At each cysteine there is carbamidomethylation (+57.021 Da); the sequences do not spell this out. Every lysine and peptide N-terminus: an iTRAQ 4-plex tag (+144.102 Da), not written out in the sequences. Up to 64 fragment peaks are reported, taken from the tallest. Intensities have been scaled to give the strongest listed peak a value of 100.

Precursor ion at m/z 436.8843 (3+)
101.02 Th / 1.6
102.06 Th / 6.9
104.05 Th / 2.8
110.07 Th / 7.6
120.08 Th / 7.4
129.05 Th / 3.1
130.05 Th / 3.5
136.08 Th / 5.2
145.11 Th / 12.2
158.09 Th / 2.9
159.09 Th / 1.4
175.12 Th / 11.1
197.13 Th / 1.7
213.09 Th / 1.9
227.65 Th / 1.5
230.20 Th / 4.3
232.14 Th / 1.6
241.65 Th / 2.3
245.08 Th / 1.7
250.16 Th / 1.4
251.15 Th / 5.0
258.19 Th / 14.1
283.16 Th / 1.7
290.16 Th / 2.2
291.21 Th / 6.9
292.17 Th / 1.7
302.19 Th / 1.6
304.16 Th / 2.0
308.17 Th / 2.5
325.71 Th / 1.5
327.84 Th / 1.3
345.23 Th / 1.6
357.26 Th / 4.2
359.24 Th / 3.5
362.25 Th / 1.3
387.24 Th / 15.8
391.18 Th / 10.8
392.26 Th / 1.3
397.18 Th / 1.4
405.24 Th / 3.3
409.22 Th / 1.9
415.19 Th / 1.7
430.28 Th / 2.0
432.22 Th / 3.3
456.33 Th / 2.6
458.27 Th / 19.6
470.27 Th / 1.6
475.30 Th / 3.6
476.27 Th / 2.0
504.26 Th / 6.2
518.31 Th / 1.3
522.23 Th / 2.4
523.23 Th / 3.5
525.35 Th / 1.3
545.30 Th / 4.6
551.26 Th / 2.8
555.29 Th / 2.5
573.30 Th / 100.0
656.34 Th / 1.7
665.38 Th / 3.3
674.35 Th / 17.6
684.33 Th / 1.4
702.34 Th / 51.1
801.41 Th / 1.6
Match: MDLMELQER, 99%
Chemical formula: C51[13C]3H93N14[15N]O18S2
Calculated monoisotopic mass: 1307.6335 Da
Precursor mass error: -1.9 ppm
Intensity explained: 21%
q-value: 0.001
Source protein: Membrane metallo-endopeptidase-like 1 (Mmel1, Q9JLI3)
Protein positions: 321-329
Taxon: Mus musculus
Order not shown by the fragments: M1-D2
Ions assigned:
175.12 → y1
304.16 → y2
432.22 → y3
545.30 → y4
674.35 → y5
391.18 → b2
504.26 → b3
158.09 → y1-17
415.19 → y3-17
656.34 → y5-18
476.27 → a3
102.06 → imm. E
104.05 → imm. M
145.11 → cleaved tag

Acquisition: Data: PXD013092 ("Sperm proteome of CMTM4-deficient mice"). Organism of origin: Mus musculus. Proteolysis was carried out with trypsin. Instrument = Q Exactive.